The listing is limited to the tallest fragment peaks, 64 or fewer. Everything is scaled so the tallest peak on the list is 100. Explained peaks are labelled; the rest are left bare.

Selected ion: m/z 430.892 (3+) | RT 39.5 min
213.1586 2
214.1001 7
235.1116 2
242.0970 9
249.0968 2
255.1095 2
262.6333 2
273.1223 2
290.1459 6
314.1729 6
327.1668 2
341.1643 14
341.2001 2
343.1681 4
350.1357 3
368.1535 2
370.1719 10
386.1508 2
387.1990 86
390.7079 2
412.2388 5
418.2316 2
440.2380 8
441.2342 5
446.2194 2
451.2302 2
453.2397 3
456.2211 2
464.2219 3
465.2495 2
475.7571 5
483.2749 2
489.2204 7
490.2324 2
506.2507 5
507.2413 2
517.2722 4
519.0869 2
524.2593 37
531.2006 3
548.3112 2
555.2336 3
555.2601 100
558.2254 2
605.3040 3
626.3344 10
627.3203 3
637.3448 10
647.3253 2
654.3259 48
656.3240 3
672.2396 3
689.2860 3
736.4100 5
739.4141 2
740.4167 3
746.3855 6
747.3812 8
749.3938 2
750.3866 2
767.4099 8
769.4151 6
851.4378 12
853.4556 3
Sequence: unassigned
Precursor neutral mass: 1289.654 Da

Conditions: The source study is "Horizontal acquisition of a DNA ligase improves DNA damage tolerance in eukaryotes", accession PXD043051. Origin (species): Adineta vaga. The digestion used trypsin. The mass spectrometer used for acquisition was timsTOF Pro.